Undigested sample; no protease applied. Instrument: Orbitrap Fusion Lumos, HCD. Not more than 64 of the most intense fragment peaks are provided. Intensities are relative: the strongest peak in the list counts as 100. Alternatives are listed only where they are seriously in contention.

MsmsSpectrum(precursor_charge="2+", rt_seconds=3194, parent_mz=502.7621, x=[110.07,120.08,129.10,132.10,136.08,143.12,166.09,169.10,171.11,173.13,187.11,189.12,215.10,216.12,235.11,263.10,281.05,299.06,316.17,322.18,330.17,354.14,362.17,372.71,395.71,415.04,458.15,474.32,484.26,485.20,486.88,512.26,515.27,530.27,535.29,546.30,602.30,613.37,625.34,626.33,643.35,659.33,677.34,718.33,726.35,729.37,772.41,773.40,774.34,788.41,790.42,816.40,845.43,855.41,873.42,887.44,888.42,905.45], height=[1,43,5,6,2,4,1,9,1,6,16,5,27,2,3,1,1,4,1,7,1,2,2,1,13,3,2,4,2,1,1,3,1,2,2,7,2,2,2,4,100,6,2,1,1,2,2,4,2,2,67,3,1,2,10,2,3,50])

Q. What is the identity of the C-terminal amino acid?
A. Leucine or isoleucine, L/I.

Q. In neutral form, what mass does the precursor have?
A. It is 1003.510 Da, since (m/z − 1.00728) × 2 gives that value.

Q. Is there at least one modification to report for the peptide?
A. No, nothing to report.

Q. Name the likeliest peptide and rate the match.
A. VDFPRNSGL
How sure: 0.99

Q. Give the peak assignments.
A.
- immonium F, 120.08
- y1, 132.10
- y2-H2O, 171.11
- a2, 187.11
- y2, 189.12
- b2, 215.10
- DF-CO internal, 235.11
- DF internal, 263.10
- y6^2, 322.18
- b3, 362.17
- y7^2, 395.71
- PRNSG internal, 512.26
- FPRN internal, 515.27
- y5, 546.30
- y6-H2O, 625.34
- y6-NH3, 626.33
- y6, 643.35
- b6, 729.37
- y7-H2O, 772.41
- y7-NH3, 773.40
- a7, 788.41
- y7, 790.42
- b7, 816.40
- a8, 845.43
- b8-H2O, 855.41
- b8, 873.42
- y8-H2O, 887.44
- y8-NH3, 888.42
- y8, 905.45

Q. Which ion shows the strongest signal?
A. Assignment for m/z 643.35: y6, i.e. the last 6 residues (PRNSGL), charge 1+.

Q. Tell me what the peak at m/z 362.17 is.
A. m/z 362.17 = b3; the first 3 residues (VDF), charge 1+.

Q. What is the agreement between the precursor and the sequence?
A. Error in ppm: +0.9 (calculated m/z 502.7616).